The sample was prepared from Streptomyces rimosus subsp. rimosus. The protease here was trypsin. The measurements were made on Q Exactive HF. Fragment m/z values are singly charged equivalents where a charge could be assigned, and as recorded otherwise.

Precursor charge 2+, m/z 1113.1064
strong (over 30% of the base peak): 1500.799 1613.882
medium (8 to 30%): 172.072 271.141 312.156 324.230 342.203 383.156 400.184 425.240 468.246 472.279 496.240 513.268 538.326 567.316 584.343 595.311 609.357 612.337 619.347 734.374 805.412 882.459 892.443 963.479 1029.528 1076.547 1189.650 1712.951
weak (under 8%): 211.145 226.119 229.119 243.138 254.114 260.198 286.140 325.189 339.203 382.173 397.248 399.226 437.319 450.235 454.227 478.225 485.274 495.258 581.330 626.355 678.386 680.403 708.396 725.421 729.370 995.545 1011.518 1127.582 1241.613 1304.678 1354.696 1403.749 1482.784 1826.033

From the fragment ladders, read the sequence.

The precursor ion (m/z 1113.1064, charge 2+) has a neutral mass of 2224.198 Da.

y series, C-terminal residue first, counted from water plus a proton (19.018):
y2 260.198: +241.180 = possibly K + L/I (order not shown)
y4 472.279: +212.081 = possibly D + P (order not shown)
y5 619.347: +147.068 = F
y6 734.374: +115.027 = D
y7 805.412: +71.038 = A
y8 892.443: +87.031 = S
y9 963.479: +71.036 = A
y11 1189.650: +226.171 = a mass that would fit L/I + L/I
y12 1304.678: +115.028 = D
y13 1403.749: +99.071 = V
y14 1500.799: +97.050 = P
y15 1613.882: +113.083 = L/I
y16 1712.951: +99.069 = V
y17 1826.033: +113.082 = L/I
From the final y ion to the whole peptide (MH+): 399.17 = an unresolved gap

The b-ion series, read from the N-terminus, with a start of 1.007 (one proton):
b2 172.072: +171.065 = possibly G + N (order not shown)
b3 271.141: +99.069 = V
b4 400.184: +129.043 = E
b5 513.268: +113.084 = L/I
b6 612.337: +99.069 = V
b7 725.421: +113.084 = L/I

Putting the steps together: {171.065}VELVLPVD{226.171}ASADF{212.081}{241.180}. This is not a full sequence. Mass does not tell L from I, so L stands for either.

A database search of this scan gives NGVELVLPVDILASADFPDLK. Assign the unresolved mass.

NG accounts for the 171.065 gap (calc. 171.064).
IL accounts for the 226.171 gap (calc. 226.168).
PD accounts for the 212.081 gap (calc. 212.080).
LK accounts for the 241.180 gap (calc. 241.179).
Total: 2224.199 Da calculated, 2224.198 Da from the precursor.

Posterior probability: 0.99
Fragment annotation:
260.20	y2 +LK
472.28	y4 +PD
619.35	y5 +F
734.37	y6 +D
805.41	y7 +A
892.44	y8 +S
963.48	y9 +A
1189.65	y11 +IL
1304.68	y12 +D
1403.75	y13 +V
1500.80	y14 +P
1613.88	y15 +L
1712.95	y16 +V
1826.03	y17 +L
172.07	b2 +NG
271.14	b3 +V
400.18	b4 +E
513.27	b5 +L
612.34	b6 +V
725.42	b7 +L
1482.78	y14-H2O
254.11	b3-NH3
382.17	b4-H2O
383.16	b4-NH3
495.26	b5-H2O
496.24	b5-NH3
595.31	b6-NH3
708.40	b7-NH3
485.27	a5
584.34	a6
211.15	int(LP)
229.12	int(VE)
286.14	int(GVE)
312.16	int(PVD)
342.20	int(VEL)
399.23	int(GVEL)
425.24	int(LPVD)
538.33	int(PVDIL)